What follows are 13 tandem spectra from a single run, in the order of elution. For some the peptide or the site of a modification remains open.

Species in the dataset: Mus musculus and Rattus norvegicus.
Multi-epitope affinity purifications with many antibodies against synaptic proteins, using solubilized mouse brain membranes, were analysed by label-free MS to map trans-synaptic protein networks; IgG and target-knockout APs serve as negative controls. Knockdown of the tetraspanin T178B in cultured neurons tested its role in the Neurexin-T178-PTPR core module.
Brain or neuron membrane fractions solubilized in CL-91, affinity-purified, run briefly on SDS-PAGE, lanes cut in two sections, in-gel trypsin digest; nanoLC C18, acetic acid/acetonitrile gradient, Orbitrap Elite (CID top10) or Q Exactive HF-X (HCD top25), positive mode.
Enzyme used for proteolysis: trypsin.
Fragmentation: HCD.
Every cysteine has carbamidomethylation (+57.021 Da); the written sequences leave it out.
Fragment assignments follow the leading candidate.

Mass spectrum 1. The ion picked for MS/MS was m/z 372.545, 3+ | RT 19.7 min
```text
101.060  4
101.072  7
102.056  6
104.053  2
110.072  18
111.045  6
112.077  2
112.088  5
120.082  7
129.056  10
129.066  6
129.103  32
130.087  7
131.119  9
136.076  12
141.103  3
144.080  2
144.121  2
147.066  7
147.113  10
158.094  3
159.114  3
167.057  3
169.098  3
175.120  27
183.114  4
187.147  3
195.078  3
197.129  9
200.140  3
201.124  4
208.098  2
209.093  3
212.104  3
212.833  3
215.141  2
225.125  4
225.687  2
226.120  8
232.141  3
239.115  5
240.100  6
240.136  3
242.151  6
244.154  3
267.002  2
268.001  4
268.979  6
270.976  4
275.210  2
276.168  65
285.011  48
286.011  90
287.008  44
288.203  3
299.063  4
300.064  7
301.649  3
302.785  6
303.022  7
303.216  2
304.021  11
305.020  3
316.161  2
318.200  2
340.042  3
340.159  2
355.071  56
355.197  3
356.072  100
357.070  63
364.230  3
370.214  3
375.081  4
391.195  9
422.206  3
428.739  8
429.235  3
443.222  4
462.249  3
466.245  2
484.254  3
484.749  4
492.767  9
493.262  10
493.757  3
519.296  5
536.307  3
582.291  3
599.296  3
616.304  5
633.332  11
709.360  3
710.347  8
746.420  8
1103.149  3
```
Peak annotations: 175.120 [y1 +R] | 276.168 [y2 +T] | 391.195 [y3 +D] | 519.296 [y4 +K] | 633.332 [y5 +N] | 746.420 [y6 +L] | 242.151 [b2 +LQ] | 370.214 [b3 +Q] | 158.094 [y1-NH3] | 616.304 [y5-NH3] | 428.739 [y7-H2O++] | 492.767 [y8-H2O++] | 493.262 [y8-NH3++] | 225.125 [b2-NH3] | 462.249 [b8-H2O++] | 101.072 [imm Q] | 112.088 [imm R-NH3]
Interpretation: LQQLNKDTR
Certainty: 99%
Other possibilities: -
Modified residues: none | Calculated mass: 1114.6095 Da | Bonds covered: 7 of 8

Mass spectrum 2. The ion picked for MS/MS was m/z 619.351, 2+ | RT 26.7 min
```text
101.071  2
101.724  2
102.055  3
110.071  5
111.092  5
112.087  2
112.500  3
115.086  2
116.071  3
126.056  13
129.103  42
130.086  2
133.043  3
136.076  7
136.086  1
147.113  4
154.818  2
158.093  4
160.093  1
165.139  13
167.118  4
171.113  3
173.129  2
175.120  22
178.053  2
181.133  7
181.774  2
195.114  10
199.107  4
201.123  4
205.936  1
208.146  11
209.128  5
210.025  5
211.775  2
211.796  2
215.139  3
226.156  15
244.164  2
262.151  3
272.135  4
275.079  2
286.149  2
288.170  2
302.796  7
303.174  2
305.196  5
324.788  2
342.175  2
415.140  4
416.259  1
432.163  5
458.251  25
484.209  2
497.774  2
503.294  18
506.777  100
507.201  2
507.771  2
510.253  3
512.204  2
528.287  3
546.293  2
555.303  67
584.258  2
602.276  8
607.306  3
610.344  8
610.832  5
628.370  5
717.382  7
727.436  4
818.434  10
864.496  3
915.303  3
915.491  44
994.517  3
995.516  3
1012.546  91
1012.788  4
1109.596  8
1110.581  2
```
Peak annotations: 175.120 [y1 +R] | 303.174 [y2 +Q] | 416.259 [y3 +L] | 503.294 [y4 +S] | 717.382 [y6 +VD] | 818.434 [y7 +T] | 915.491 [y8 +P] | 458.251 [y8++] | 1012.546 [y9 +P] | 506.777 [y9++] | 1109.596 [y10 +P] | 555.303 [y10++] | 226.156 [b2 +KP] | 158.093 [y1-NH3] | 286.149 [y2-NH3] | 995.516 [y9-NH3] | 497.774 [y9-H2O++] | 546.293 [y10-H2O++] | 208.146 [b2-H2O] | 209.128 [b2-NH3] | 305.196 [b3-H2O] | 610.344 [precursor-H2O++] | 610.832 [precursor-NH3++] | 167.118 [int PP-CO] | 171.113 [int PT-CO] | 173.129 [int TV-CO] | 195.114 [int PP] | 199.107 [int PT] | 201.123 [int TV] | 510.253 [int PPTVD] | 607.306 [int PPPTVD] | 101.071 [imm Q] | 112.087 [imm R-NH3]
Interpretation: KPPPTVDSLQR
Certainty: 99%
Other possibilities: -
Modified residues: none | Calculated mass: 1236.6826 Da | Bonds covered: 9 of 10

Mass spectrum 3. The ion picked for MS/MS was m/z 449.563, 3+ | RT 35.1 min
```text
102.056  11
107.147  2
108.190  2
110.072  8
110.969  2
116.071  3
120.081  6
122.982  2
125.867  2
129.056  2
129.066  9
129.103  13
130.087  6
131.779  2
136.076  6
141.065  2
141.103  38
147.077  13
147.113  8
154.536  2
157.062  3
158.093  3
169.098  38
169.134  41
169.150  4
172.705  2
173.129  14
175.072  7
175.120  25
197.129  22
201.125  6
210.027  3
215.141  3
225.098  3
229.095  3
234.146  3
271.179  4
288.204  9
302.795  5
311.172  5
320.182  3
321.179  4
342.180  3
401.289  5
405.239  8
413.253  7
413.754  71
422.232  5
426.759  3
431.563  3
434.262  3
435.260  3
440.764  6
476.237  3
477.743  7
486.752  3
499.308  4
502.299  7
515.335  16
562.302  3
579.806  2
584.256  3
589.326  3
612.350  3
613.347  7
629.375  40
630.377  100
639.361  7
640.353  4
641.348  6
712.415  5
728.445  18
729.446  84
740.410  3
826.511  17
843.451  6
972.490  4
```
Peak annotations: 147.113 [y1 +K] | 502.299 [y4 +NQL] | 639.361 [y5 +H] | 320.182 [y5++] | 843.451 [y7 +GF] | 422.232 [y7++] | 972.490 [y8 +E] | 486.752 [y8++] | 175.072 [b2 +SS] | 129.103 [y1-H2O] | 130.087 [y1-NH3] | 477.743 [y8-H2O++] | 157.062 [b2-H2O] | 147.077 [a2] | 102.056 [imm E] | 110.072 [imm H] | 120.081 [imm F]
Interpretation: SSSLEGFHNQLK
Certainty: 90%
Other possibilities: -
Modified residues: none | Calculated mass: 1345.6626 Da | Bonds covered: 6 of 11
Further peaks fit a co-eluting peptide: APVNNLIR [z=2] - 169.098 [b2] | 175.120 [y1] | 288.204 [y2] | 401.289 [y3] | 515.335 [y4] | 629.375 [y5] | 728.445 [y6]

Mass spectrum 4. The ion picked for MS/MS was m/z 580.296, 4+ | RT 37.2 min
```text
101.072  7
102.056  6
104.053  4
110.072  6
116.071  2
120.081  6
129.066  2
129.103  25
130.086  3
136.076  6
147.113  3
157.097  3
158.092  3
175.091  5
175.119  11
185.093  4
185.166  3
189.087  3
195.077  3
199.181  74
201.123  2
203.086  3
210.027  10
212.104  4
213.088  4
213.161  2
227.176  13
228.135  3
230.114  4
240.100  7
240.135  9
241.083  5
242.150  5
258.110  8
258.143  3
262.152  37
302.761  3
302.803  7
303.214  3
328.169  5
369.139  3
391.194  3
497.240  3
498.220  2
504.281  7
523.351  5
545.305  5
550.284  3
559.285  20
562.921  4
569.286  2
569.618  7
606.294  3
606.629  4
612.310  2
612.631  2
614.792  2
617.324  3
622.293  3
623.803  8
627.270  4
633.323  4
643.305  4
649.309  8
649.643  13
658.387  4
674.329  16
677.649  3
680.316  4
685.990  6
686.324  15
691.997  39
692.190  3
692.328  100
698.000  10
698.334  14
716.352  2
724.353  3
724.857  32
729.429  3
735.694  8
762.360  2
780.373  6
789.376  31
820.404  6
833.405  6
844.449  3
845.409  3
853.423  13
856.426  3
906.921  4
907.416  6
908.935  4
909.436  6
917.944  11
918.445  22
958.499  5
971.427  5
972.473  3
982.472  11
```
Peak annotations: 175.119 [y1 +R] | 262.152 [y2 +S] | 391.194 [y3 +E] | 504.281 [y4 +L] | 633.323 [y5 +E] | 762.360 [y6 +E] | 833.405 [y7 +A] | 559.285 [y9++ +QR] | 623.803 [y10++ +E] | 674.329 [y11++ +T] | 724.857 [y12++ +T] | 789.376 [y13++ +E] | 853.423 [y14++ +K] | 569.286 [y14+++] | 917.944 [y15++ +E] | 982.472 [y16++ +E] | 698.000 [y17+++ +Q] | 735.694 [y18+++ +I] | 227.176 [b2 +LI] | 158.092 [y1-NH3] | 972.473 [y8-NH3] | 550.284 [y9-H2O++] | 780.373 [y13-H2O++] | 908.935 [y15-H2O++] | 909.436 [y15-NH3++] | 199.181 [a2] | 230.114 [int QE-CO] | 240.100 [int QE-H2O] | 242.150 [int IQ] | 258.110 [int QE] | 101.072 [imm Q] | 102.056 [imm E] | 698.334 [y17+++ iso1] | 918.445 [y15++ iso1]
Interpretation: LIQEEKETTEQRAEELESR
Certainty: 99%
Other possibilities: -
Modified residues: none | Calculated mass: 2317.1397 Da | Bonds covered: 17 of 18

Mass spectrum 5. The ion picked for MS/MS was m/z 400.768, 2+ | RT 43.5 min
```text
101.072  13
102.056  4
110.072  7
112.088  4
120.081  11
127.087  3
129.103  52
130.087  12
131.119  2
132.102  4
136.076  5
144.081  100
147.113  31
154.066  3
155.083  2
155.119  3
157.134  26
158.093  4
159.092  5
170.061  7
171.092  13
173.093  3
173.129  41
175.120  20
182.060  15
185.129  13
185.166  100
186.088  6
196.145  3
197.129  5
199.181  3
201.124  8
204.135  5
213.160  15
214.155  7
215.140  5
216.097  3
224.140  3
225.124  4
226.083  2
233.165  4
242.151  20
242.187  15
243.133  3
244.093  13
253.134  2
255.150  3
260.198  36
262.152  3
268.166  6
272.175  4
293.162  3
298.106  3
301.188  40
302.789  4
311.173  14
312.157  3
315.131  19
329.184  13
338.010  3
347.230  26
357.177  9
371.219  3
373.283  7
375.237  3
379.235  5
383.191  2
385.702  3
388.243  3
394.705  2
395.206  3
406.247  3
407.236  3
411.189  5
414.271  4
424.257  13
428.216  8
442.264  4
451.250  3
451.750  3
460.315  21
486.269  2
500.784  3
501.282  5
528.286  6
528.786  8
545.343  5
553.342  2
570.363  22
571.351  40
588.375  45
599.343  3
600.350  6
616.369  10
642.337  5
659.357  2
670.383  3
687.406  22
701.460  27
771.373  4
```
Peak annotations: 147.113 [y1 +K] | 260.198 [y2 +L] | 373.283 [y3 +L] | 460.315 [y4 +S] | 588.375 [y5 +Q] | 701.460 [y6 +L] | 213.160 [b2 +VL] | 129.103 [y1-H2O] | 130.087 [y1-NH3] | 242.187 [y2-H2O] | 570.363 [y5-H2O] | 571.351 [y5-NH3] | 185.166 [a2] | 311.173 [int LQS-H2O] | 329.184 [int LQS] | 101.072 [imm Q]
Interpretation: VLQSLLK
Certainty: 50%
Other possibilities: VLQSIIK (50%)
The I/L forms fit the peaks equally well.

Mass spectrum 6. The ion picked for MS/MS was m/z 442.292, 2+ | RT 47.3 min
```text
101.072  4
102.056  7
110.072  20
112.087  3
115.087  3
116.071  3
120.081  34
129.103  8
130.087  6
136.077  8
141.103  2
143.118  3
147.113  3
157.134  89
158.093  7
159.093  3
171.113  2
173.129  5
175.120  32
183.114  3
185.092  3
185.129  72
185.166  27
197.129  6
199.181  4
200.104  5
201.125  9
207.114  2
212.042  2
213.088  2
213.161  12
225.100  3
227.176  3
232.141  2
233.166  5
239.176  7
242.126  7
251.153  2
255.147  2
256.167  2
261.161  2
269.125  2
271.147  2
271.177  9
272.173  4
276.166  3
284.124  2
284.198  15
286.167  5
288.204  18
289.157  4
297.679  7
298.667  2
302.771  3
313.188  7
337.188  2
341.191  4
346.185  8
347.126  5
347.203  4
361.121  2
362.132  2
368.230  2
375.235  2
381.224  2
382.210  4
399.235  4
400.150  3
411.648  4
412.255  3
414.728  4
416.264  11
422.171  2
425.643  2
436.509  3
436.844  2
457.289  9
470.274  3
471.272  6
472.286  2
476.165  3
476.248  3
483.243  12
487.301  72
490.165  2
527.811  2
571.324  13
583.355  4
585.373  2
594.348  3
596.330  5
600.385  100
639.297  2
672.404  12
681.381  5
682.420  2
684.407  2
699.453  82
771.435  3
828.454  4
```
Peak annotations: 175.120 [y1 +R] | 288.204 [y2 +I] | 416.264 [y3 +Q] | 487.301 [y4 +A] | 600.385 [y5 +L] | 699.453 [y6 +V] | 185.129 [b2 +AL] | 284.198 [b3 +V] | 158.093 [y1-NH3] | 271.177 [y2-NH3] | 399.235 [y3-NH3] | 470.274 [y4-NH3] | 583.355 [y5-NH3] | 157.134 [a2] | 185.166 [int LV-CO] | 200.104 [int AQ] | 213.161 [int LV] | 313.188 [int LAQ] | 412.255 [int VLAQ] | 101.072 [imm Q] | 112.087 [imm R-NH3]
Interpretation: ALVLAQIR
Certainty: 99%
Other possibilities: -
Modified residues: none | Calculated mass: 882.5651 Da | Bonds covered: 6 of 7

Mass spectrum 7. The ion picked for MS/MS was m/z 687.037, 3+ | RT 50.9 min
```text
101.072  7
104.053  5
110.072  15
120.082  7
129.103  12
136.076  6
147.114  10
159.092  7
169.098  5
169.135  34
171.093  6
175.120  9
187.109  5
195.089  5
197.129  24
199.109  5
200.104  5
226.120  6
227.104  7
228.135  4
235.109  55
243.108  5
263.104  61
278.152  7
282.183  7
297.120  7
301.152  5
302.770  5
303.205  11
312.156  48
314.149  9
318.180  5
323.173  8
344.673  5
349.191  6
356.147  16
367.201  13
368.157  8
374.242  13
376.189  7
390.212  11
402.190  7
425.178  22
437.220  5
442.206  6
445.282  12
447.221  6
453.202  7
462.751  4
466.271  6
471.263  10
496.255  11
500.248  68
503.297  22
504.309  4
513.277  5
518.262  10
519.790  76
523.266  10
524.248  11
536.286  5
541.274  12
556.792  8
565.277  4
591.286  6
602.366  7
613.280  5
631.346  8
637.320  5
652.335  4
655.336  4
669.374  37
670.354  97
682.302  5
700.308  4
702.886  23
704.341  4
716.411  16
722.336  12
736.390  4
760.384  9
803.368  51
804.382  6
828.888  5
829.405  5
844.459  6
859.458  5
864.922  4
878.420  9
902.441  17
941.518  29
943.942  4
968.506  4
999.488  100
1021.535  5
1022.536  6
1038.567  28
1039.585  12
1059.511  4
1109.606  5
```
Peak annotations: 175.120 [y1 +R] | 390.212 [y4 +ASG] | 503.297 [y5 +I] | 602.366 [y6 +V] | 716.411 [y7 +N] | 844.459 [y8 +Q] | 941.518 [y9 +P] | 471.263 [y9++] | 1038.567 [y10 +P] | 519.790 [y10++] | 1109.606 [y11 +A] | 702.886 [y14++ +PPT] | 187.109 [b2 +VS] | 655.336 [b6] | 1021.535 [b10] | 462.751 [y9-NH3++] | 169.098 [b2-H2O] | 282.183 [b3-H2O] | 637.320 [b6-H2O] | 101.072 [imm Q] | 1022.536 [b10 iso1]
Interpretation: VSLPEEPPTAPPQNVIASGR
Certainty: 99%
Other possibilities: -
Modified residues: none | Calculated mass: 2058.0746 Da | Bonds covered: 11 of 19

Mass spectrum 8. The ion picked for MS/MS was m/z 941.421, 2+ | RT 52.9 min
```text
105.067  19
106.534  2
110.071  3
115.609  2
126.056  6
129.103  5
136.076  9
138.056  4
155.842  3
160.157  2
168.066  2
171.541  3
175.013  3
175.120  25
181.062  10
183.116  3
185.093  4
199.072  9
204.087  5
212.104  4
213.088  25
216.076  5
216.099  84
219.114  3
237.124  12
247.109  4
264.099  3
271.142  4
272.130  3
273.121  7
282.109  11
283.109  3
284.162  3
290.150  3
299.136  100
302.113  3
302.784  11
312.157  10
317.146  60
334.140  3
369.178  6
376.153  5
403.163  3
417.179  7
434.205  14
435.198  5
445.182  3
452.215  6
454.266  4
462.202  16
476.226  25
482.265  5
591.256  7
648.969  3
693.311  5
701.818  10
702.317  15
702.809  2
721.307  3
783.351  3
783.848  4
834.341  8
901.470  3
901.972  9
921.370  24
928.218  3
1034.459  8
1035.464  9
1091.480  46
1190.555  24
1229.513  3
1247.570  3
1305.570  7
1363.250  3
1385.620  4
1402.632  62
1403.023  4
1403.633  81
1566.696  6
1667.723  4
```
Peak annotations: 175.120 [y1 +R] | 290.150 [y2 +D] | 476.226 [y3 +W] | 591.256 [y4 +D] | 834.341 [y6 +NE] | 921.370 [y7 +S] | 1034.459 [y8 +L] | 1091.480 [y9 +G] | 1190.555 [y10 +V] | 1305.570 [y11 +D] | 1402.632 [y12 +P] | 701.818 [y12++] | 783.351 [y13++ +Y] | 216.099 [b2 +SQ] | 317.146 [b3 +T] | 273.121 [y2-NH3] | 693.311 [y12-NH3++] | 199.072 [b2-NH3] | 299.136 [b3-H2O] | 462.202 [b4-H2O] | 185.093 [int PD-CO] | 213.088 [int PD] | 302.113 [int DW] | 312.157 [int PDV] | 369.178 [int PDVG] | 376.153 [int YPD] | 482.265 [int PDVGL] | 136.076 [imm Y] | 702.317 [y12++ iso1] | 783.848 [y13++ iso1] | 1035.464 [y8 iso1] | 1403.633 [y12 iso1]
Interpretation: SQTYPDVGLSNEDWDR
Certainty: 99%
Other possibilities: -
Modified residues: none | Calculated mass: 1880.8177 Da | Bonds covered: 13 of 15

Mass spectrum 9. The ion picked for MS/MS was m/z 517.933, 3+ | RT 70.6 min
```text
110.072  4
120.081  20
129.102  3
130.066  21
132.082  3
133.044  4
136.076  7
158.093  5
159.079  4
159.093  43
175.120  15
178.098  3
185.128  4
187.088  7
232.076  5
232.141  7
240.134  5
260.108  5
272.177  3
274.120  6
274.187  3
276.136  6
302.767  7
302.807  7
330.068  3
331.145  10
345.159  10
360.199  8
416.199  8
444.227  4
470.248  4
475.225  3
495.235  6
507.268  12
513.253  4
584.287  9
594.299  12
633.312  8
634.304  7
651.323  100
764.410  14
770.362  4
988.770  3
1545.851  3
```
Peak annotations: 175.120 [y1 +R] | 232.141 [y2 +G] | 360.199 [y3 +Q] | 507.268 [y4 +F] | 594.299 [y5 +S] | 651.323 [y6 +G] | 764.410 [y7 +L] | 260.108 [b2 +VC] | 331.145 [b3 +A] | 444.227 [b4 +L] | 158.093 [y1-NH3] | 633.312 [y6-H2O] | 634.304 [y6-NH3] | 584.287 [b6-H2O] | 770.362 [b7-H2O] | 185.128 [int AL] | 232.076 [int CA] | 274.120 [int SW] | 276.136 [int FQ] | 345.159 [int CAL] | 416.199 [int CALA] | 120.081 [imm F] | 133.044 [imm C(cam)] | 159.093 [imm W]
Interpretation: VCALASWLGSFQGR
Certainty: 99%
Other possibilities: -
Modified residues: only the fixed ones | Calculated mass: 1550.7664 Da | Bonds covered: 10 of 13

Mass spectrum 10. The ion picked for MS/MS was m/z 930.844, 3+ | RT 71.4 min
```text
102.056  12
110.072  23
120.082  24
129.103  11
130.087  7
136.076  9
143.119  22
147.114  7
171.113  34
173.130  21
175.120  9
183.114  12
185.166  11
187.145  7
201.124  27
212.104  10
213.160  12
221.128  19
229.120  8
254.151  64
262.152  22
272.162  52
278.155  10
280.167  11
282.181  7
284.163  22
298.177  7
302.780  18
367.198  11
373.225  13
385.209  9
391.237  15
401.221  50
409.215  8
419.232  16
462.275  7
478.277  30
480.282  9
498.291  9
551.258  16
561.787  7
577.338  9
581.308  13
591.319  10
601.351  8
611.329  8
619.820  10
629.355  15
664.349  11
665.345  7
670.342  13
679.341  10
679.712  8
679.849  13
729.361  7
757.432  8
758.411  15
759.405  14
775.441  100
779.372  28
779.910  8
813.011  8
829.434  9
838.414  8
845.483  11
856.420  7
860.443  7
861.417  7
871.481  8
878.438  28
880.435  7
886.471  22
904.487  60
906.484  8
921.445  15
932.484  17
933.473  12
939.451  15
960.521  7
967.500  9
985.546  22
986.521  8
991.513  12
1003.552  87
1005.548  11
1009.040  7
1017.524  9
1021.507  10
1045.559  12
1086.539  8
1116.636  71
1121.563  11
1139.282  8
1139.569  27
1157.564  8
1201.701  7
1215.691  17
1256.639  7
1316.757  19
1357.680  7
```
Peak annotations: 147.114 [y1 +K] | 278.155 [y2 +M] | 391.237 [y3 +L] | 478.277 [y4 +S] | 577.338 [y5 +V] | 775.441 [y7 +PT] | 904.487 [y8 +E] | 1003.552 [y9 +V] | 1116.636 [y10 +L] | 1215.691 [y11 +V] | 1316.757 [y12 +T] | 960.521 [y18++] | 171.113 [b2 +AV] | 272.162 [b3 +T] | 419.232 [b4 +F] | 629.355 [b6 +PL] | 871.481 [b9 +GNA] | 129.103 [y1-H2O] | 130.087 [y1-NH3] | 373.225 [y3-H2O] | 280.167 [y5-H2O++] | 757.432 [y7-H2O] | 758.411 [y7-NH3] | 886.471 [y8-H2O] | 985.546 [y9-H2O] | 986.521 [y9-NH3] | 254.151 [b3-H2O] | 401.221 [b4-H2O] | 1256.639 [b13-H2O] | 1357.680 [b14-H2O] | 143.119 [a2] | 173.130 [int VT-CO] | 183.114 [int VT-H2O] | 185.166 [int VL-CO] | 201.124 [int VT] | 213.160 [int VL] | 229.120 [int VE] | 298.177 [int PTV] | 385.209 [int PTVS] | 498.291 [int PTVSL] | 581.308 [int PLGNAQ] | 102.056 [imm E] | 120.082 [imm F]
Interpretation: AVTFPLGNAQSSTTVTVLVEPTVSLMK
Certainty: 99%
Other possibilities: -
Modified residues: none | Calculated mass: 2789.4885 Da | Bonds covered: 16 of 26 | From protein: Nectin-3 (Nectin3, A6IQW8) | Taxon: Rattus norvegicus

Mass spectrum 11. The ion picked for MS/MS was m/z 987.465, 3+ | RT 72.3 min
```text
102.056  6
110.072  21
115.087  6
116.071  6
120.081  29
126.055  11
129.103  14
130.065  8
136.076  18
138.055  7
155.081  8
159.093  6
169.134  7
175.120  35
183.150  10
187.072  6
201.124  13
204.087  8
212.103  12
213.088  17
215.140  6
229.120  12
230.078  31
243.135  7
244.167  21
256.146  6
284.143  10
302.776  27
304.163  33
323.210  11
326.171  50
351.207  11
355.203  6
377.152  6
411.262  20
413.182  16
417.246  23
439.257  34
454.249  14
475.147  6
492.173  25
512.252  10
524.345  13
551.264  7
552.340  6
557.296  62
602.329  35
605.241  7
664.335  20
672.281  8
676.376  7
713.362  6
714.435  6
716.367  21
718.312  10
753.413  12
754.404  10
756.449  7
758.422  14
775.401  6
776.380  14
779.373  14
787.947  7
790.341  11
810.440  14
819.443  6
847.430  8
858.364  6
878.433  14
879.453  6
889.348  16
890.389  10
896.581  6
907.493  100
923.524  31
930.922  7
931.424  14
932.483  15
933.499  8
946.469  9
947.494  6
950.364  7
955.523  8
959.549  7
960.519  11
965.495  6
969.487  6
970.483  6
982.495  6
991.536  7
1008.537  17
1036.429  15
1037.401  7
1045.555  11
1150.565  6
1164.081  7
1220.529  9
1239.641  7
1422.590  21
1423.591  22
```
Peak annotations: 244.167 [y2 +PK] | 557.296 [y5 +PSE] | 753.413 [y7 +PV] | 810.440 [y8 +G] | 907.493 [y9 +P] | 454.249 [y9++] | 1008.537 [y10 +T] | 230.078 [b2 +DN] | 377.152 [b3 +F] | 492.173 [b4 +D] | 890.389 [b8] | 129.103 [y1-H2O] | 355.203 [y3-H2O] | 475.147 [b4-NH3] | 351.207 [int PGPV] | 413.182 [int PWE] | 512.252 [int PWEV] | 790.341 [int PWEVYD] | 102.056 [imm E] | 120.081 [imm F] | 136.076 [imm Y] | 159.093 [imm W]
Interpretation: DNFDIGEVCPWEVYDLTPGPVPSEPK
Certainty: 90%
Other possibilities: -
Modified residues: only the fixed ones | Calculated mass: 2959.3586 Da | Bonds covered: 10 of 25 | From protein: Metabotropic glycine receptor (Gpr158, D4A6L0) | Taxon: Rattus norvegicus

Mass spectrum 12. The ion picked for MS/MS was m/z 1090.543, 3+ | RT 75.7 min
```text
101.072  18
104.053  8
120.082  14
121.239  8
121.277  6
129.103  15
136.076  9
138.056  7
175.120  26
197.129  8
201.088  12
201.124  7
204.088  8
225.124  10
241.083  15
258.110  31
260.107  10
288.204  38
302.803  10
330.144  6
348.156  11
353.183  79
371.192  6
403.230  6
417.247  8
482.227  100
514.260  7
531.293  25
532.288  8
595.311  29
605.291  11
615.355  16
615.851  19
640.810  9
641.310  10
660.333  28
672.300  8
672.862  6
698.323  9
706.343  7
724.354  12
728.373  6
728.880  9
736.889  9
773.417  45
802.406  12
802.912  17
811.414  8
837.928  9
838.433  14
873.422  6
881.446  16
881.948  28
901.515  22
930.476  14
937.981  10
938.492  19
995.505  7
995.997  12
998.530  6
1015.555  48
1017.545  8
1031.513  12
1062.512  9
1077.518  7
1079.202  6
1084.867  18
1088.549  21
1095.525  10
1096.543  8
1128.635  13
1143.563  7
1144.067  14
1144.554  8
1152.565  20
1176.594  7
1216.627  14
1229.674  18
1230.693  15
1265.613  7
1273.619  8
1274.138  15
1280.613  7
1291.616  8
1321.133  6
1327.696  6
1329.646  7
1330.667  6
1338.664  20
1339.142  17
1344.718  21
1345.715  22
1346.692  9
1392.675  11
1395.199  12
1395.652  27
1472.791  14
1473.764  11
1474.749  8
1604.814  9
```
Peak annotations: 175.120 [y1 +R] | 288.204 [y2 +L] | 417.247 [y3 +E] | 531.293 [y4 +N] | 660.333 [y5 +E] | 773.417 [y6 +L] | 901.515 [y7 +K] | 1015.555 [y8 +N] | 1128.635 [y9 +I] | 1229.674 [y10 +T] | 615.355 [y10++] | 1344.718 [y11 +D] | 672.862 [y11++] | 1472.791 [y12 +Q] | 736.889 [y12++] | 802.406 [y13++ +M] | 837.928 [y14++ +A] | 881.446 [y15++ +S] | 937.981 [y16++ +I] | 995.505 [y17++ +D] | 1273.619 [y22++] | 225.124 [b2 +(pyro)-QL] | 353.183 [b3 +Q] | 482.227 [b4 +E] | 595.311 [b5 +L] | 724.354 [b6 +E] | 1095.525 [b9 +DKQ] | 605.291 [b10++ +N] | 1280.613 [b11 +A] | 640.810 [b11++] | 1395.652 [b12 +D] | 698.323 [b12++] | 514.260 [y4-NH3] | 998.530 [y8-NH3] | 1327.696 [y11-NH3] | 728.373 [y12-NH3++] | 1143.563 [y20-NH3++] | 1329.646 [y23-NH3++] | 706.343 [b6-H2O] | 1077.518 [b9-H2O] | 197.129 [a2] | 1084.867 [precursor-NH3+++] | 201.124 [int IS] | 258.110 [int QE] | 260.107 [int MQ] | 371.192 [int LQE] | 101.072 [imm Q] | 104.053 [imm M] | 615.851 [y10++ iso1] | 641.310 [b11++ iso1] | 728.880 [y12-NH3++ iso1] | 802.912 [y13++ iso1] | 838.433 [y14++ iso1] | 881.948 [y15++ iso1] | 1144.067 [y20-NH3++ iso1] | 1345.715 [y11 iso1]
Interpretation: (pyro)-QLQELEDKQNADISAMQDTINKLENELR
Certainty: 99%
Other possibilities: -
Modified residues: cyclisation to pyroglutamate on the N-terminus | Calculated mass: 3268.5881 Da | Bonds covered: 24 of 27

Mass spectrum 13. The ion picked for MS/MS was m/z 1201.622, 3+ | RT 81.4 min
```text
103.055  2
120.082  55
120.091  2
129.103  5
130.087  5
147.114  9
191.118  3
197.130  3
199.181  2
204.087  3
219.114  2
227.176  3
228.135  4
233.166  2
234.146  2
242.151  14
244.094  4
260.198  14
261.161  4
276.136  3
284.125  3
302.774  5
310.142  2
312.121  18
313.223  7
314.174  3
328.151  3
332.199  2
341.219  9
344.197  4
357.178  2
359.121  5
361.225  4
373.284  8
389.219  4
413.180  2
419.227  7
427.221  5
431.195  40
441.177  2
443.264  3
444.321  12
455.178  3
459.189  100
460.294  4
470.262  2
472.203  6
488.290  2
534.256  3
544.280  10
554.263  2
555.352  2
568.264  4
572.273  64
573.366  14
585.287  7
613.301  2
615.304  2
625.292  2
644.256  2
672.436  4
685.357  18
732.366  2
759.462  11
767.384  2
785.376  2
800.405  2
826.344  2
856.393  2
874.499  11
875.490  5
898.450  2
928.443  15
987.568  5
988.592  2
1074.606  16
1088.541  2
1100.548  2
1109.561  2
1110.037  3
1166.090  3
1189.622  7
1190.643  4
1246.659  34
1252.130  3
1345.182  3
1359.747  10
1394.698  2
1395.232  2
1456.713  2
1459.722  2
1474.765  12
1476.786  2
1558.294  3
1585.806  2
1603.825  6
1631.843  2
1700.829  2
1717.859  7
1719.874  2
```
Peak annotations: 147.114 [y1 +K] | 234.146 [y2 +S] | 419.227 [y4 +GQ] | 534.256 [y5 +D] | 1109.561 [y19++] | 1166.090 [y20++ +L] | 1252.130 [y22++ +TA] | 1345.182 [y23++ +W] | 1394.698 [y24++ +V] | 1558.294 [y27++ +PTE] | 1631.843 [y28++ +F] | 242.151 [b3 +AGL] | 341.219 [b4 +V] | 488.290 [b5 +F] | 129.103 [y1-H2O] | 130.087 [y1-NH3] | 344.197 [y3-H2O] | 1100.548 [y19-H2O++] | 1719.874 [b31-H2O++] | 313.223 [a4] | 460.294 [a5] | 120.082 [imm F]
Interpretation: AGLVFPTEVWTALLNYGYVGCIRDLFIDGQSK
Certainty: 90%
Other possibilities: -
Modified residues: only the fixed ones | Calculated mass: 3601.8279 Da | Bonds covered: 12 of 31